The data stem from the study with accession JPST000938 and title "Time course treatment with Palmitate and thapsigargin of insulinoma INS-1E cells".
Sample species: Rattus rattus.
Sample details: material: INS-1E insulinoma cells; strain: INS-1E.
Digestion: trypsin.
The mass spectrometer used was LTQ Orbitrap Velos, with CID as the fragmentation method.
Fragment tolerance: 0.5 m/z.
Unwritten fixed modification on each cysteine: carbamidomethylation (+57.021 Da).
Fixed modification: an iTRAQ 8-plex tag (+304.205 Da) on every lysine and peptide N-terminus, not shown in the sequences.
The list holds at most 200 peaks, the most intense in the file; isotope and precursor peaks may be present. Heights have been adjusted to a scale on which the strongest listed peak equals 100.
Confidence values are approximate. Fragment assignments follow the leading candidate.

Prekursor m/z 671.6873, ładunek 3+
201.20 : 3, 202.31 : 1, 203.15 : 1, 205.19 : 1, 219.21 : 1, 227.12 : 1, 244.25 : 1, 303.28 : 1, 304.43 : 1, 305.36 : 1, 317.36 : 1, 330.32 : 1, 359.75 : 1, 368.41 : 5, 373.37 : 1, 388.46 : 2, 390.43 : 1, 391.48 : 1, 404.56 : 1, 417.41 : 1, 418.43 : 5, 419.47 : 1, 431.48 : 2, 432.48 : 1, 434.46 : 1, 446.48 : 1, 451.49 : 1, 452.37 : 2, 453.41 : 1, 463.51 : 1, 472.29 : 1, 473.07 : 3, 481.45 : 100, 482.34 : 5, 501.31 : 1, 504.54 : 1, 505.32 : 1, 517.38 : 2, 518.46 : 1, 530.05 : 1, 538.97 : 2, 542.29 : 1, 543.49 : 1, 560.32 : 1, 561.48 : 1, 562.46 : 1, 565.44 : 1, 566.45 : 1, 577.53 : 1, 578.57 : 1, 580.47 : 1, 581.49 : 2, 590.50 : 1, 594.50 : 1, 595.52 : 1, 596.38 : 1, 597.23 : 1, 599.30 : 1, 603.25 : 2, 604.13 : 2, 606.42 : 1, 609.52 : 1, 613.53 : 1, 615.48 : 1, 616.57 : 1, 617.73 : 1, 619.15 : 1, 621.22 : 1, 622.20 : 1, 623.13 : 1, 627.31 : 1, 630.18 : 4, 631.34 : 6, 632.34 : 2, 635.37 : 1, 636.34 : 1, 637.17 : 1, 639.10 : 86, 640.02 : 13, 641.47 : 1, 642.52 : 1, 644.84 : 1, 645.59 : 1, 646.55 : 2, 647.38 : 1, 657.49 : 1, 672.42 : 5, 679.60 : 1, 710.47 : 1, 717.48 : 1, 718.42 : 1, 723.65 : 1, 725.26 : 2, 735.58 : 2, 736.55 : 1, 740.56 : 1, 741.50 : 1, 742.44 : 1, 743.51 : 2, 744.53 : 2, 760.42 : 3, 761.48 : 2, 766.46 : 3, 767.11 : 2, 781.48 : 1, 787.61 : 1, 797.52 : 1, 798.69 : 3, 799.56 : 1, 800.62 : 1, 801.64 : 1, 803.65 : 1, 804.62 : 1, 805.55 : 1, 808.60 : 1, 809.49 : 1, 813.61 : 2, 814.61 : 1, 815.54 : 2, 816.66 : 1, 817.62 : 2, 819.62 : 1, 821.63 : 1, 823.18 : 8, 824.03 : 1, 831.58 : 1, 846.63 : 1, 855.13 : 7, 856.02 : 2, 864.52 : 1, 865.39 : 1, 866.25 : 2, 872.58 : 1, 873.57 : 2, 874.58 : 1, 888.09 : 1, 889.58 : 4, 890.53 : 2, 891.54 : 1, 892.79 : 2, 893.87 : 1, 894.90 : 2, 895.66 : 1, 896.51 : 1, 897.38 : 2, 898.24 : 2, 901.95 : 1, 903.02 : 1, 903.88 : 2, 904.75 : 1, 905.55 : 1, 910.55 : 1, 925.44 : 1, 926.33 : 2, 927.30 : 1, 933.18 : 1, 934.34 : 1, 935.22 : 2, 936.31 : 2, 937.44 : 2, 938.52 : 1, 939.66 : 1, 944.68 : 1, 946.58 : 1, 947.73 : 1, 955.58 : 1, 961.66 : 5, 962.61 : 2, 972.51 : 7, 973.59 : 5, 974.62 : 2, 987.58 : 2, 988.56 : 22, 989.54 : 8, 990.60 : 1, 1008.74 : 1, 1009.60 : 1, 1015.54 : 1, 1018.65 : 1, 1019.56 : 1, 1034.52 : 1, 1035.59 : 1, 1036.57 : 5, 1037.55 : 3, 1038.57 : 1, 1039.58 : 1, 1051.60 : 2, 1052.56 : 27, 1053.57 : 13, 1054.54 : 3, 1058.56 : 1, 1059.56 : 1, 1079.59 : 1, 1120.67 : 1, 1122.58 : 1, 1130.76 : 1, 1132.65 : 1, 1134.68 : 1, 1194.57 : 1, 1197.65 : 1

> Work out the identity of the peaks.
368.41: y3++, 961.66: y5, 481.45: y5++, 538.97: y6++, 725.26: y9++, 798.69: y10++, 418.43: b1, 937.44: b5, 1052.56: b6, 419.47: b1 M+1, 938.52: b5 M+1, 962.61: y5 M+1, 1053.57: b6 M+1

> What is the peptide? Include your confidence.
IM(+15.99)NEEDPEKQR (prob. 0.99)

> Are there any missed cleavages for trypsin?
Yes: after K9 (1 in all).

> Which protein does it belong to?
PAT complex subunit CCDC47 (Ccdc47, Q5U2X6, Rattus norvegicus), residues 444 to 454.